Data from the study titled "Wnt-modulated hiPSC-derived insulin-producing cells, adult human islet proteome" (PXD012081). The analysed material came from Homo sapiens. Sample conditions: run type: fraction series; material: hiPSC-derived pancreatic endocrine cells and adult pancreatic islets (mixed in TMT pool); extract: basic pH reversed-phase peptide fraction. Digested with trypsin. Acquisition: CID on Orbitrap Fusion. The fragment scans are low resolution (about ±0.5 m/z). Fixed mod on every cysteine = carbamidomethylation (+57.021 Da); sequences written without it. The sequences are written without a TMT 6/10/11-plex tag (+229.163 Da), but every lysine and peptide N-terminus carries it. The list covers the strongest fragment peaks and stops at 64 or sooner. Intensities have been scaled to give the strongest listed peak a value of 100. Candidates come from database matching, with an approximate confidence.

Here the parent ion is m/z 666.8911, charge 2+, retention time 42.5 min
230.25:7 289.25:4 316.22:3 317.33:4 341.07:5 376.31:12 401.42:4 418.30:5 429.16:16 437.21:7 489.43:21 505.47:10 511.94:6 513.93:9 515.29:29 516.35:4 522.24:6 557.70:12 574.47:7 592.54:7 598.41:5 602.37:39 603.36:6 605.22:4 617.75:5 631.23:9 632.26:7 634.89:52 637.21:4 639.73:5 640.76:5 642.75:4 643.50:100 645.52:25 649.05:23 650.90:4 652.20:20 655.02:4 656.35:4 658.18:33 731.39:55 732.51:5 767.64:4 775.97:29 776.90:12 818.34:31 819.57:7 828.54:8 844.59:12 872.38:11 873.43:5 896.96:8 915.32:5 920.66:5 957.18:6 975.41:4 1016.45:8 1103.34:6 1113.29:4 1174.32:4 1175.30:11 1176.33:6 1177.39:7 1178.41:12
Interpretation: STALPEEK
Conf.: almost certain
Monoisotopic mass: 1331.7702 Da | Precursor mass error: -1.9 ppm | Intensity explained: 28% | Bond coverage: 6 of 7 | Organism: Homo sapiens | Order taken from the database: P5-E6
Peak labels:
230.25 7 ?
289.25 4 a1
316.22 3 ?
317.33 4 b1
341.07 5 ?
376.31 12 y1
401.42 4 ?
418.30 5 b2
429.16 16 ?
437.21 7 ?
489.43 21 b3
505.47 10 y2
511.94 6 ?
513.93 9 ?
515.29 29 ?
516.35 4 ?
522.24 6 ?
557.70 12 ?
574.47 7 a4
592.54 7 ?
598.41 5 ?
602.37 39 b4
603.36 6 b4 isotope
605.22 4 ?
617.75 5 ?
631.23 9 ?
632.26 7 ?
634.89 52 ?
637.21 4 ?
639.73 5 ?
640.76 5 ?
642.75 4 ?
643.50 100 ?
645.52 25 ?
649.05 23 ?
650.90 4 ?
652.20 20 ?
655.02 4 ?
656.35 4 ?
658.18 33 parent-H2O++
731.39 55 y4
732.51 5 y4 isotope
767.64 4 ?
775.97 29 ?
776.90 12 ?
818.34 31 ?
819.57 7 ?
828.54 8 b6
844.59 12 y5
872.38 11 ?
873.43 5 ?
896.96 8 ?
915.32 5 ?
920.66 5 ?
957.18 6 ?
975.41 4 ?
1016.45 8 ?
1103.34 6 ?
1113.29 4 ?
1174.32 4 ?
1175.30 11 ?
1176.33 6 ?
1177.39 7 ?
1178.41 12 ?